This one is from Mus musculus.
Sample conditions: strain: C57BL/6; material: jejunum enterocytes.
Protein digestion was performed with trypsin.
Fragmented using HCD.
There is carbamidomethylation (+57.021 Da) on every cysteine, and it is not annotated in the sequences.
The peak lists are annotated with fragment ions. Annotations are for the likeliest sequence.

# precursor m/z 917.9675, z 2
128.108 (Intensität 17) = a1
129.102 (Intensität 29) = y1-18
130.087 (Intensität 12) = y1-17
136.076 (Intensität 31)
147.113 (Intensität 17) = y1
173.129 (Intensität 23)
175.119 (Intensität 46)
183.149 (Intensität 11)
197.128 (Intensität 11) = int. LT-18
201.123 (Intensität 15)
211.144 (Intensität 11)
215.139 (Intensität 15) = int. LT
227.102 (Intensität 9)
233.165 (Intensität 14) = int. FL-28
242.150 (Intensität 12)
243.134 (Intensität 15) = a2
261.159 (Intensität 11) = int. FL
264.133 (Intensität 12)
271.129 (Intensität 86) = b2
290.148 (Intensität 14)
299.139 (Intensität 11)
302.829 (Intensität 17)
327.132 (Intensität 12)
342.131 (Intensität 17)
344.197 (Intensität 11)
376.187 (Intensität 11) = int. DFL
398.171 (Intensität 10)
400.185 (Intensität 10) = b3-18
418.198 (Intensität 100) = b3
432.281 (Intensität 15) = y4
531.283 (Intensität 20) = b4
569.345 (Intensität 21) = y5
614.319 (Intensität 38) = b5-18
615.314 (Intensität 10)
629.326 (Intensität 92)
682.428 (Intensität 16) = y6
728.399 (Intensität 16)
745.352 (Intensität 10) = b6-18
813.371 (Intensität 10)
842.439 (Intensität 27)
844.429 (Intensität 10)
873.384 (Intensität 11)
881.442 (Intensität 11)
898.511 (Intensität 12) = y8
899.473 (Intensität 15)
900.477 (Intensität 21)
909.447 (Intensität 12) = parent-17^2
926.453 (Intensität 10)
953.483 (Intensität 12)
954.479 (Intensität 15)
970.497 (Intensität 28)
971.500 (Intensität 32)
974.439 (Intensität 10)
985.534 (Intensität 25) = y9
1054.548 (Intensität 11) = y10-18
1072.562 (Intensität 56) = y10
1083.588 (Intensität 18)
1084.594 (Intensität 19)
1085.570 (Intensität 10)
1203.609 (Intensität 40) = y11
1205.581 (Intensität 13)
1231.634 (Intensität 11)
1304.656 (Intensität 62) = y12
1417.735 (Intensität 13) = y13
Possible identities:
1. [+42.0106]-LDFLTMSSTDLHTALK (prob. 0.85)
Elemental formula: C81H131N19O27S; Calculated monoisotopic mass: 1833.9183 Da; Matched intensity: 51%; Bonds covered: 11 of 15; Protein match: UDP-glucuronosyltransferase (Ugt2b34, Q8K154); Protein positions: 418-433; Protein's organism: Mus musculus; Neutral mass: 1833.920 Da